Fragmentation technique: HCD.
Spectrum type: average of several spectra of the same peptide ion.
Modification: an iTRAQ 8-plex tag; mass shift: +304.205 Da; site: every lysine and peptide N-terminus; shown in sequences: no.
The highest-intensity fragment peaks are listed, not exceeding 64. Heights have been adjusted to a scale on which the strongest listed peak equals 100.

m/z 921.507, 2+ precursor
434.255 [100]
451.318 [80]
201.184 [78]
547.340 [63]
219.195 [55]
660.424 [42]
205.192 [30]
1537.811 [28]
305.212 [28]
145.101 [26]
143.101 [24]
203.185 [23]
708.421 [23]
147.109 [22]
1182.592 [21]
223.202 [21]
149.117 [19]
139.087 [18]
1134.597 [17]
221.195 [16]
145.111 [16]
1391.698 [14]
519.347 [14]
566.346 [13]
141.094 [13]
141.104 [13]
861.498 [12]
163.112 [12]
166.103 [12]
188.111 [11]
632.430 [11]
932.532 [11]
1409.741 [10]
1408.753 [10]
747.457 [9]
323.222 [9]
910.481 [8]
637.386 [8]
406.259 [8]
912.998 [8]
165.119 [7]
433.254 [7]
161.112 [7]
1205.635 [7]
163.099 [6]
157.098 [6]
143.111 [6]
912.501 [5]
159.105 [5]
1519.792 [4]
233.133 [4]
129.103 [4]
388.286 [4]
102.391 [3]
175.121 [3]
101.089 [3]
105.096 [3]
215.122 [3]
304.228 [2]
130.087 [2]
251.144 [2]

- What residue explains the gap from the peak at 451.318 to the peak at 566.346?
  Here the gap is 115.028, a match for aspartate (D) with its residue mass of 115.027.

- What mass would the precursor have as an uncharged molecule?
  1840.999 Da [(m/z − 1.00728) × 2].

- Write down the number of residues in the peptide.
  12 residues.

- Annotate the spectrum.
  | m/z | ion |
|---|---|
| 451.32 | y(1) +K |
| 566.35 | y(2) +D |
| 637.39 | y(3) +A |
| 708.42 | y(4) +A |
| 910.48 | y(6) +SD |
| 1182.59 | y(9) +SNA |
| 1408.75 | y(11) +LI |
| 434.26 | b(1) +E |
| 547.34 | b(2) +L |
| 660.42 | b(3) +I |
| 747.46 | b(4) +S |
| 861.50 | b(5) +N |
| 932.53 | b(6) +A |
| 1134.60 | b(8) +SD |
| 1205.64 | b(9) +A |
| 1391.70 | b(11) +AD |
| 406.26 | a(1) |
| 519.35 | a(2) |
| 632.43 | a(3) |
| 912.50 | precursor-H2O++ |
| 913.00 | precursor-NH3++ |
| 305.21 | whole tag |
| 1409.74 | y(11) 13C |

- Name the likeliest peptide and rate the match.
  ELISNASDAADK
How sure: 99%
Other possibilities: nothing close

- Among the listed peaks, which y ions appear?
  y1, y2, y3, y4, y6, y9 and y11.

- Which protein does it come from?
  Chaperone protein HtpG (htpG, P0A6Z3), residues 34 to 45.